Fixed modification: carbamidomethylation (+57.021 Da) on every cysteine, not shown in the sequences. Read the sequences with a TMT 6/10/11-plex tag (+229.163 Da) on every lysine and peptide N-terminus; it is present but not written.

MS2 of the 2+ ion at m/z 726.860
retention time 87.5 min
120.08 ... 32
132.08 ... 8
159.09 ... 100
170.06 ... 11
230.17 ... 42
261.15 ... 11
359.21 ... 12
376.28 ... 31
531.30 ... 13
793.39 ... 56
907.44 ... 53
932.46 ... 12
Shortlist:
1. ETAFDNWVIE, 99%
Formula: C64[13C]4H98N13[15N]O21
Backbone bonds with an ion: 5 of 9
Taxon: Danio rerio
Cleavage: one end was not made by the enzyme
Ion assignments:
120.08 ... 32 immonium F
132.08 ... 8 ?
159.09 ... 100 immonium W
170.06 ... 11 ?
230.17 ... 42 intact tag
261.15 ... 11 y2
359.21 ... 12 b1
376.28 ... 31 ?
531.30 ... 13 b3
793.39 ... 56 b5
907.44 ... 53 b6
932.46 ... 12 ?

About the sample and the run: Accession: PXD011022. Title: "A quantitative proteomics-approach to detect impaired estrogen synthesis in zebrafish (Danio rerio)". This one is from Danio rerio. For digestion, trypsin was used. The instrument was Q Exactive.